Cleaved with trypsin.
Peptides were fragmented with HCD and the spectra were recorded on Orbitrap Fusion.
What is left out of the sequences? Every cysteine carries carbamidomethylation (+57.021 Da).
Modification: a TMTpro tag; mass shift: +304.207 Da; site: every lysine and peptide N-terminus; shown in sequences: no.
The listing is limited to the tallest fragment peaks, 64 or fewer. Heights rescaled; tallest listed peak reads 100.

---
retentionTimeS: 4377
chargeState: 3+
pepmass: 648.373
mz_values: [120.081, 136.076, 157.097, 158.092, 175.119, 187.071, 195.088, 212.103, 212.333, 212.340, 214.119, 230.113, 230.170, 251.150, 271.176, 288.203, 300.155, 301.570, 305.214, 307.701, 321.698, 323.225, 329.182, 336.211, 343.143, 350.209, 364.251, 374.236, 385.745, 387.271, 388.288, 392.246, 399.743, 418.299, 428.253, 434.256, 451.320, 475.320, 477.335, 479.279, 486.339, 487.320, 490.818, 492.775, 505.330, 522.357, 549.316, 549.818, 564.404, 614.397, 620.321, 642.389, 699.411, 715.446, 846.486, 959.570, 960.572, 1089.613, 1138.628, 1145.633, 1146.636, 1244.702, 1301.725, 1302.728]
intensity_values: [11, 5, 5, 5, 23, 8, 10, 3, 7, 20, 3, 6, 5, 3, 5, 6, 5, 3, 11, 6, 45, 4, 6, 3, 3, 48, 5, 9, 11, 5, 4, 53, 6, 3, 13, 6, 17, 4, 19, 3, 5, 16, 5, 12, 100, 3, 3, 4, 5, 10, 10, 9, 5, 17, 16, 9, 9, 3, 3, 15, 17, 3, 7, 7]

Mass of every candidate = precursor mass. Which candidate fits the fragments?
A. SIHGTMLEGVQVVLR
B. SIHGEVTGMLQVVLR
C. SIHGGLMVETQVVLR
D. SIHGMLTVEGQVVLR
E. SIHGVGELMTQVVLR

Option E. A count of matched b and y ions gives 15 for A, 15 for B, 15 for C, 15 for D and 22 for E.

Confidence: 99%
Peaks accounted for: int. GV 157.097; y1-NH3+ 158.092; y1+ 175.119; int. GE 187.071; int. HG 195.088; int. TQ-H2O 212.103; int. GVG 214.119; int. TQ 230.113; int. IH 251.150; y2-NH3+ 271.176; y2+ 288.203; int. GEL 300.155; tag ion 305.214; y5++ 307.701; b3++ 321.698; int. TQV 329.182; b4++ 350.209; a1+ 364.251; y3+ 387.271; b1+ 392.246; b5++ 399.743; b6++ 428.253; a2+ 477.335; y4+ 486.339; b2-H2O+ 487.320; b7++ 492.775; b2+ 505.330; b8++ 549.316; b8++ isotope 549.818; y5+ 614.397; b3+ 642.389; b4+ 699.411; y6+ 715.446; y7+ 846.486; y8+ 959.570; y8+ isotope 960.572; y10+ 1145.633; y10+ isotope 1146.636; y11+ 1244.702; y12+ 1301.725; y12+ isotope 1302.728